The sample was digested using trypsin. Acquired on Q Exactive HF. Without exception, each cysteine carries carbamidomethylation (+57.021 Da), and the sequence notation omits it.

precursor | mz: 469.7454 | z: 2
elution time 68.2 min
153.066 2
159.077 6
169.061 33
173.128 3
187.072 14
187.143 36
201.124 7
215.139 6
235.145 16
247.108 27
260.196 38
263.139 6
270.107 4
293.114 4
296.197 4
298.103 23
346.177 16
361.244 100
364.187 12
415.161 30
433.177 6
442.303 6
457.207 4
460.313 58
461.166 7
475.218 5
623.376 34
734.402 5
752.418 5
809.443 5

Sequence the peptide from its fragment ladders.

Charge 2+ and m/z 469.7454 put the neutral mass of the precursor at 937.476 Da.

y series, reading in from the C-terminus, initial value water plus a proton (19.018):
y2 260.196: +241.178 = tentatively K + L/I, order unknown
y3 361.244: +101.048 = T
y4 460.313: +99.069 = V
y5 623.376: +163.063 = Y
y6 752.418: +129.042 = E
y7 809.443: +57.025 = G
From the final y ion to the full peptide (MH+): 129.04 = E

Result: EGEYVT(241.178 Da), incomplete where a mass is shown.

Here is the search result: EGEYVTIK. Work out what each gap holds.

241.178 Da is IK, whose residues add up to 241.179.
Whole peptide: calculated 937.476 Da, measured 937.476.

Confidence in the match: almost certain
Interpreted peaks: 260.196 is y2, 361.244 is y3, 460.313 is y4, 623.376 is y5, 752.418 is y6, 809.443 is y7, 187.072 is b2, 442.303 is y4-H2O, 734.402 is y6-H2O, 169.061 is b2-H2O, 298.103 is b3-H2O, 461.166 is b4-H2O, 159.077 is a2, 173.128 is internal VT-CO, 187.143 is internal TI-CO, 201.124 is internal VT, 215.139 is internal TI, 235.145 is internal YV-CO, 263.139 is internal YV, 293.114 is internal EY, 346.177 is internal YVT-H2O, 364.187 is internal YVT